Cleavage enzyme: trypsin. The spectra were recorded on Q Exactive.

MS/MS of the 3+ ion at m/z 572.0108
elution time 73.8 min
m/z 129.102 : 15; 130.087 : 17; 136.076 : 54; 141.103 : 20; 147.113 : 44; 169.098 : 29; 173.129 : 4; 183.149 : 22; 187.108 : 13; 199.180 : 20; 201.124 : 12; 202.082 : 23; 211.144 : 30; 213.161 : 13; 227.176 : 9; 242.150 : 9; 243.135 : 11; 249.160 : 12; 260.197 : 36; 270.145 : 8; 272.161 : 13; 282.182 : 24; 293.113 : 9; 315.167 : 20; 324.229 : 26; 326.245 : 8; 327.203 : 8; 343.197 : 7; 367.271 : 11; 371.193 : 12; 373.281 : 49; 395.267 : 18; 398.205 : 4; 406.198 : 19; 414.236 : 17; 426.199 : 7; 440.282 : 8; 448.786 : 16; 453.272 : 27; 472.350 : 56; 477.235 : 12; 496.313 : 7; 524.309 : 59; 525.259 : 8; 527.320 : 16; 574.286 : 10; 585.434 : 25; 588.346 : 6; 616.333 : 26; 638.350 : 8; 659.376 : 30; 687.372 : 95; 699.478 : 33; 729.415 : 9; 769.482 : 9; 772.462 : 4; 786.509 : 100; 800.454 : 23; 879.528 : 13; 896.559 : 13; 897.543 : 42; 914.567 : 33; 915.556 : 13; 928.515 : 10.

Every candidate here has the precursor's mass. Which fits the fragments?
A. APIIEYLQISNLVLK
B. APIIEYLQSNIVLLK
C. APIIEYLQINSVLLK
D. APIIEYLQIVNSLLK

(B)
b and y ions with a match: 12 for A, 15 for B, 13 for C and 12 for D.

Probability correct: 99%
Peak labels: 147.11 (y1) | 260.20 (y2) | 373.28 (y3) | 472.35 (y4) | 585.43 (y5) | 699.48 (y6) | 786.51 (y7) | 914.57 (y8) | 169.10 (b2) | 282.18 (b3) | 395.27 (b4) | 524.31 (b5) | 687.37 (b6) | 800.45 (b7) | 928.52 (b8) | 129.10 (y1-H2O) | 130.09 (y1-NH3) | 769.48 (y7-NH3) | 896.56 (y8-H2O) | 897.54 (y8-NH3) | 448.79 (y8-H2O²⁺) | 141.10 (a2) | 367.27 (a4) | 496.31 (a5) | 659.38 (a6) | 772.46 (a7) | 183.15 (int(PI-CO)) | 199.18 (int(II-CO)) | 202.08 (int(SN)) | 211.14 (int(PI)) | 213.16 (int(IV)) | 227.18 (int(II)) | 242.15 (int(LQ)) | 243.14 (int(IE)) | 293.11 (int(EY)) | 315.17 (int(SNI)) | 324.23 (int(PII)) | 326.25 (int(IVL)) | 327.20 (int(NIV)) | 406.20 (int(IEY)) | 414.24 (int(SNIV)) | 440.28 (int(NIVL)) | 453.27 (int(PIIE)) | 616.33 (int(PIIEY)) | 729.42 (int(PIIEYL)) | 136.08 (Y immonium) | 915.56 (y8 13C)